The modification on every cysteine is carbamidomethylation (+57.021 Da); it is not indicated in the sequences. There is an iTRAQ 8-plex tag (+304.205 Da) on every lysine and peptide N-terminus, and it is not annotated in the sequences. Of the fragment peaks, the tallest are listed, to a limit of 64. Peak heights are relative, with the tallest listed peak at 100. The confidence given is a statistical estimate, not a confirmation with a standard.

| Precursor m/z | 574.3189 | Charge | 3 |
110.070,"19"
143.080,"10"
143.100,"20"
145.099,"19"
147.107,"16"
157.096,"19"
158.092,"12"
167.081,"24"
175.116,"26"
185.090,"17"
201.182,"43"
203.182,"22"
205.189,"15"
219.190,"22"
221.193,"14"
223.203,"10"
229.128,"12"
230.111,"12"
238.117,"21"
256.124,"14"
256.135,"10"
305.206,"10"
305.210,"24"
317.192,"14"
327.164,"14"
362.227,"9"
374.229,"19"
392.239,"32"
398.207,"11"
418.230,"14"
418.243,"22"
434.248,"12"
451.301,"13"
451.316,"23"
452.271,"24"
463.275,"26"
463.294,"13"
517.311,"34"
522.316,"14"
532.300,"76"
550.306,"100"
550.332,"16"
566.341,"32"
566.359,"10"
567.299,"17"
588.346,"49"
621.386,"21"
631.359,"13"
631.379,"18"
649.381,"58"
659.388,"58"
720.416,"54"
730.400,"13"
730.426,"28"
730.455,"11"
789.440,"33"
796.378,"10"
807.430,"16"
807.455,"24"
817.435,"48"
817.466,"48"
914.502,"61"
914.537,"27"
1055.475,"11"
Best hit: SASVASPSAAAVTAAR
Confidence: high
Close rivals: n/a
Modified residues: only the fixed ones | Chemical formula: C65[13C]7H125N22[15N]O25 | Monoisotopic mass: 1719.9422 Da | Precursor mass error: -4.3 ppm | Backbone bonds with an ion: 14 of 15 | Protein: phosphopyruvate hydratase (Ahy_B10g105156, A0A444X7E6) | Precursor neutral mass: 1719.935 Da
Assigned peaks: 143.08 (int. AA); 157.10 (int. SP-CO); 158.09 (y1-NH3); 167.08 (int. SP-H2O); 175.12 (y1); 185.09 (int. SP); 229.13 (y2-NH3); 230.11 (int. SAA); 305.21 (tag ion); 317.19 (y3); 327.16 (int. PSAA); 392.24 (b1); 418.24 (y4); 463.28 (b2); 517.31 (y5); 522.32 (a3); 532.30 (b3-H2O); 550.31 (b3); 588.35 (y6); 621.39 (a4); 631.38 (b4-H2O); 649.38 (b4); 659.39 (y7); 720.42 (b5); 730.43 (y8); 789.44 (b6-H2O); 807.46 (b6); 817.47 (y9); 914.50 (y10)

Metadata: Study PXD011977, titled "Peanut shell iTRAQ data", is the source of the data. Species: Arachis hypogaea. Conditions of this sample: run type: fraction series; material: shell; extract: high-pH reversed-phase peptide fraction; itraq channels: mixed treatment conditions. Protein digestion was performed with trypsin. Spectra from TripleTOF 5600.